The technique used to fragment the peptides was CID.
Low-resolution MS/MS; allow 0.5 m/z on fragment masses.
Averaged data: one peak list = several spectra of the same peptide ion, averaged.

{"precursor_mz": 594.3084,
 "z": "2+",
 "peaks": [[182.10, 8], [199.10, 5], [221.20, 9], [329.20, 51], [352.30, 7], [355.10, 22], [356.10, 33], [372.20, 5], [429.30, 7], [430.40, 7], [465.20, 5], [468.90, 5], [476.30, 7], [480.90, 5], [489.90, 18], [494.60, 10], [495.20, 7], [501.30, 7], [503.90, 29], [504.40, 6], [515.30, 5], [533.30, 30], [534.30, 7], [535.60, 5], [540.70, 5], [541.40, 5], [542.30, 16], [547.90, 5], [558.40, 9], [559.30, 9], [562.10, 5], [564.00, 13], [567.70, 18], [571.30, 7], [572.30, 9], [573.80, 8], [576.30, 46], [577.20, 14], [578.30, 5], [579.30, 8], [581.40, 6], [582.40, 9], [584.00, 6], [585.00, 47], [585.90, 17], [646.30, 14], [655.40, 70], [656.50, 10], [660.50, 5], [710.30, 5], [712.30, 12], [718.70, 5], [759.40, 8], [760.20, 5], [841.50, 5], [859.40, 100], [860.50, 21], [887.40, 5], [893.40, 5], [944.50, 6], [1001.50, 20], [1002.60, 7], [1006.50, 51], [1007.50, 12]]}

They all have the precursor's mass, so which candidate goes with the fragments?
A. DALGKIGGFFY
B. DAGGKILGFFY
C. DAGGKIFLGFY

B fits best. In terms of matched b and y ions, the counts are 12 for A, 18 for B and 14 for C.

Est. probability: 99%
Fragment annotation: 182.10 (y1), 329.20 (y2), 476.30 (y3), 533.30 (y4), 646.30 (y5), 759.40 (y6), 887.40 (y7), 944.50 (y8), 1001.50 (y9), 501.30 (y9++), 429.30 (b5), 542.30 (b6), 655.40 (b7), 712.30 (b8), 859.40 (b9), 1006.50 (b10), 503.90 (b10++), 515.30 (y4-H2O), 841.50 (b9-H2O), 585.00 (prec-H2O++), 534.30 (y4 M+1), 656.50 (b7 M+1), 860.50 (b9 M+1), 1002.60 (y9 M+1), 1007.50 (b10 M+1)